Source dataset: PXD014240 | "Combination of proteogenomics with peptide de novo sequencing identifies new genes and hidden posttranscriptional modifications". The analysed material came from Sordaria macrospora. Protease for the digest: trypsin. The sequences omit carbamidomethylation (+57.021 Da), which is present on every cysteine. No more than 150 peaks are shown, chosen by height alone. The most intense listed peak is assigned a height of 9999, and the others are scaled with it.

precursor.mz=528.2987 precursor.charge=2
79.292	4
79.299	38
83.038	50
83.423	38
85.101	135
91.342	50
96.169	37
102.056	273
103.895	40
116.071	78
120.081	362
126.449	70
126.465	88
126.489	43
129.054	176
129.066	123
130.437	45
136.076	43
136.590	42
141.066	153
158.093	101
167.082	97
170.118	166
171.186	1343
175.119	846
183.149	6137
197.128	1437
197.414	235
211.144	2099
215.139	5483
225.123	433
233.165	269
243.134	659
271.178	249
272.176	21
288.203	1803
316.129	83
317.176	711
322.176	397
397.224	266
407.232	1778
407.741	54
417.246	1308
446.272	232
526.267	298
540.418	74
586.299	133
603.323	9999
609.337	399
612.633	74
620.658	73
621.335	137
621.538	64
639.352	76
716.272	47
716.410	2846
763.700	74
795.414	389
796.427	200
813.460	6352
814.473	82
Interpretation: ELPIWELR
How sure: 0.99
Modified residues: none
Precursor error: +1.6 ppm
Species: Sordaria macrospora
Measured neutral mass: 1054.583 Da
Order not fixed by the main ion series: E1-L2
Matched peaks: 102.056: a1, 158.093: y1-NH3, 175.119: y1, 183.149: internal-LP-CO, 211.144: internal-LP, 215.139: a2, 225.123: b2-H2O, 243.134: b2, 271.178: y2-NH3, 288.203: y2, 316.129: internal-WE, 322.176: b3-H2O, 397.224: internal-PIW, 407.232: y6^2+, 417.246: y3, 526.267: internal-PIWE, 586.299: y4-NH3, 603.323: y4, 621.335: b5-H2O, 639.352: b5, 716.410: y5, 796.427: y6-NH3, 813.460: y6